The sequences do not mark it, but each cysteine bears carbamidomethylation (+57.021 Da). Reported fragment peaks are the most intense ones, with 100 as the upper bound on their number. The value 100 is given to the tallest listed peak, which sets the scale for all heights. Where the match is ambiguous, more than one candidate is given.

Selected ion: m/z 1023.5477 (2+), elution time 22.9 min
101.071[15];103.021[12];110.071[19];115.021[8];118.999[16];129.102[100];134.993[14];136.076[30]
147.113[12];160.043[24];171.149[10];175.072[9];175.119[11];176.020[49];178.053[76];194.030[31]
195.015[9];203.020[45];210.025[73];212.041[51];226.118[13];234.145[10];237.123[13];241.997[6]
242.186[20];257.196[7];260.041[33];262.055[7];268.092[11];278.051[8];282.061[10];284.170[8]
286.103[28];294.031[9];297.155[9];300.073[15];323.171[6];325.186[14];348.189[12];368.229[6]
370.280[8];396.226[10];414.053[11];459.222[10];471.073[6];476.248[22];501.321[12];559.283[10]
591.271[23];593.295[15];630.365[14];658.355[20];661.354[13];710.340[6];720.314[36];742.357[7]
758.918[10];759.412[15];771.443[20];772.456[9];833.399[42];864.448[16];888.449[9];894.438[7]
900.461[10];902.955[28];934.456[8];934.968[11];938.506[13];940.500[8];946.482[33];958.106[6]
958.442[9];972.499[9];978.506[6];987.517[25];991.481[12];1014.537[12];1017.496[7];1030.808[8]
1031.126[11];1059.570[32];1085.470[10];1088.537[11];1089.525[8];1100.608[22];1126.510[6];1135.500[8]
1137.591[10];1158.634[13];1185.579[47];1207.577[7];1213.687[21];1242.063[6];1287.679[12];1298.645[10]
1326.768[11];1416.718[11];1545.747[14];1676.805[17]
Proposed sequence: IKKMEEEVLLLEDQNSK
Match confidence: near certain
Runners-up: -
Monoisotopic mass: 2045.0715 Da; Matched intensity: 36%; Bonds covered: 15 of 16; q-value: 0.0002; From protein: Myosin-10 (Myh10, Q61879); Protein positions: 980-996; Species: Mus musculus; Observed mass: 2045.081 Da; Residues the ladder does not order: I1-K2
Labelled peaks: 101.07 -> Imm-Q; 129.10 -> y(1)-H2O; 147.11 -> y(1); 234.15 -> y(2); 242.19 -> b(2); 348.19 -> y(3); 370.28 -> b(3); 459.22 -> y(4)-NH3; 476.25 -> y(4); 501.32 -> b(4); 591.27 -> y(5); 630.37 -> b(5); 720.31 -> y(6); 759.41 -> b(6); 833.40 -> y(7); 888.45 -> b(7); 894.44 -> y(15)-NH3++; 902.96 -> y(15)++; 946.48 -> y(8); 987.52 -> b(8); 1014.54 -> prec-H2O++; 1059.57 -> y(9); 1100.61 -> b(9); 1158.63 -> y(10); 1213.69 -> b(10); 1287.68 -> y(11); 1326.77 -> b(11); 1416.72 -> y(12); 1545.75 -> y(13); 1676.81 -> y(14)

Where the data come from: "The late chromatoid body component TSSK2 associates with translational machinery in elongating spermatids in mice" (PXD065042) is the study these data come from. The sample was sourced from Mus musculus. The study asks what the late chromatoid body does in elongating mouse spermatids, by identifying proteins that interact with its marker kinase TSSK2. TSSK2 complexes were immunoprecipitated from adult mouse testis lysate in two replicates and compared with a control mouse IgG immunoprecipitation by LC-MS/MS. Peptides were produced with trypsin as the protease. Tandem mass spectra were obtained on Q Exactive HF by means of HCD fragmentation.